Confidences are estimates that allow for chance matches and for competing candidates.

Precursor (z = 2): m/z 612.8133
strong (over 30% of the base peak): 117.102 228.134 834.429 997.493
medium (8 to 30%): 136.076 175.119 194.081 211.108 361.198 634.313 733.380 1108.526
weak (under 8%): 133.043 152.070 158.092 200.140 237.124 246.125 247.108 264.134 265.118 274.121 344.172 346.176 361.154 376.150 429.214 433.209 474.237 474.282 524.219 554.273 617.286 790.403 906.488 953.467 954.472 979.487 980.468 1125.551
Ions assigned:
* 133.043 = imm. C(cam)
* 136.076 = imm. Y
* 158.092 = y1-NH3
* 175.119 = y1
* 200.140 = a2
* 211.108 = b2-NH3
* 228.134 = b2
* 237.124 = internal YT-CO
* 246.125 = internal C(+57.02)I-CO
* 247.108 = internal YT-H2O
* 265.118 = internal YT
* 274.121 = internal C(+57.02)I
* 344.172 = y2-NH3
* 361.154 = internal TVC(+57.02)
* 361.198 = y2
* 474.237 = b4-H2O
* 474.282 = y3
* 524.219 = internal YTVC(+57.02)
* 554.273 = y8-H2O++
* 617.286 = y4-NH3
* 634.313 = y4
* 733.380 = y5
* 834.429 = y6
* 979.487 = y7-H2O
* 980.468 = y7-NH3
* 997.493 = y7
* 1108.526 = y8-NH3
* 1125.551 = y8
Peptide call: VQYTVC(+57.02)IWR - very high, 99%
Modifications: carbamidomethylation on C6; Precursor mass error: -0.1 ppm; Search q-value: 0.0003; Residues the ladder does not order: none

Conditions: For digestion, trypsin was used. Mass spectrometer: Q Exactive.